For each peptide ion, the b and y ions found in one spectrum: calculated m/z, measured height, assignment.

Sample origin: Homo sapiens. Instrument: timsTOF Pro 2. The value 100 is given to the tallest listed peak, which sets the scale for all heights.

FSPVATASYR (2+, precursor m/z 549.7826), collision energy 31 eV
425.2143	9	y3
431.2289	7	b4
496.2514	16	y4
502.2660	8	b5
597.2991	23	y5
668.3362	100	y6
767.4046	23	y7
864.4574	10	y8
951.4894	3	y9

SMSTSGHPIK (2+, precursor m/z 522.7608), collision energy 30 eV
306.1118	33	b3
357.2496	70	y3
551.3300	29	y5
638.3621	56	y6
739.4097	58	y7
826.4418	100	y8

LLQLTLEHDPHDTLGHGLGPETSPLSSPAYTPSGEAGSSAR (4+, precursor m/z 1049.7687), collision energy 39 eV
355.2340	42	b3
459.7174	100	y10++
477.2416	56	y5
510.2412	44	y11++
548.2787	16	y6
591.7729	62	y12++
675.8179	70	y14++
677.3213	58	y7
719.3339	59	y15++
734.3428	34	y8
762.8499	47	y16++
813.9279	59	b14++
821.3748	15	y9
867.9183	62	y18++
918.4276	49	y10
939.4789	60	b17++
961.9581	38	y20++
1019.4752	69	y11
1063.5782	16	b9
1182.5386	14	y12
1188.1031	75	b22++
1423.7196	33	b27++

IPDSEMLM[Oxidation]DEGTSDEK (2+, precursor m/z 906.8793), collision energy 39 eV
478.2144	89	y4
542.2457	68	b5
636.2835	64	y6
673.2861	100	b6
765.3261	83	y7
880.3530	83	y8

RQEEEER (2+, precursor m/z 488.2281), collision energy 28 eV
304.1616	87	y2
562.2467	50	y4
691.2893	77	y5
801.3373	100	b6
819.3479	21	y6

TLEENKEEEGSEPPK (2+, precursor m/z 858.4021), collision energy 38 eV
244.1656	96	y2
341.2183	100	y3
587.2672	21	b5
715.3621	46	b6
872.3996	83	y8

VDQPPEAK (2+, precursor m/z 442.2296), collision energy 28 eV
343.1612	10	b3
347.1925	5	y3
440.2140	6	b4
444.2453	33	y4
541.2980	100	y5
666.3093	8	b6
669.3566	9	y6
737.3464	6	b7
784.3835	19	y7

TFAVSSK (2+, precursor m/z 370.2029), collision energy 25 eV
234.1448	62	y2
249.1234	28	b2
320.1605	46	b3
321.1768	71	y3
420.2453	36	y4
491.2824	100	y5
638.3508	34	y6

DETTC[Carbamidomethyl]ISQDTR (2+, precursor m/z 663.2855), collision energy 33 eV
245.0768	79	b2
276.1666	38	y2
346.1245	53	b3
391.1936	52	y3
519.2521	48	y4
606.2842	100	y5
607.2028	10	b5
719.3682	62	y6
879.3989	23	y7
980.4466	22	y8

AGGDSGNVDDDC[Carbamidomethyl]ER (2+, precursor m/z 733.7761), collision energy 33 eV
388.1463	89	b5
464.1922	61	y3
559.2107	43	b7
579.2191	63	y4
658.2791	67	b8
773.3060	24	b9
809.2730	57	y6
908.3414	52	y7
1022.3843	100	y8
1079.4059	59	y9

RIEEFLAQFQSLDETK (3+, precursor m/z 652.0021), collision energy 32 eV
303.1607	67	y5++
377.2031	47	y3
394.7187	88	b6++
399.2350	66	b3
430.2372	74	b7++
492.2300	26	y4
528.2776	61	b4
548.2695	53	y9++
605.3141	12	y5
640.3301	86	y11++
675.3461	53	b5
692.3461	34	y6
788.4301	100	b6
789.4016	12	b13++
820.4047	48	y7
859.4672	99	b7
899.4489	15	y15++
967.4731	60	y8
987.5258	82	b8

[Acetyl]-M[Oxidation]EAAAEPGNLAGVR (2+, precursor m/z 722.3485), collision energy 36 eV
319.0958	46	b2
331.2088	17	y3
390.1329	71	b3
402.2459	43	y4
461.1701	58	b4
515.3300	6	y5
532.2072	6	b5
629.3729	19	y6
661.2498	15	b6
686.3944	16	y7
783.4471	100	y8
912.4897	23	y9
983.5269	27	y10
1054.5640	13	y11
1125.6011	6	y12
1254.6437	14	y13

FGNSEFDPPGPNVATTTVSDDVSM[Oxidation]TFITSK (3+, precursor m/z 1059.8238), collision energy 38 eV
234.1448	11	y2
335.1925	100	y3
406.1721	26	b4
448.2766	11	y4
535.2147	36	b5
595.3450	24	y5
673.8109	59	y12++
696.3926	14	y6
723.3450	56	y13++
773.8689	27	y14++
797.3101	60	b7
824.3928	30	y15++
894.3628	11	b8
930.4601	17	y8
959.9694	58	y18++
1016.9908	34	y19++
1029.5286	48	y9
1065.5172	58	y20++
1322.1284	28	y25++
1346.6144	27	y12

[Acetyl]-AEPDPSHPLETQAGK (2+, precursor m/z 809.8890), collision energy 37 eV
275.1714	100	y3
403.2299	23	y4
455.1772	23	b4
504.2776	100	y5
633.3203	21	y6
746.4043	26	y7
776.3210	91	b7
843.4570	74	y8
1115.5004	72	b10
1164.6007	38	y11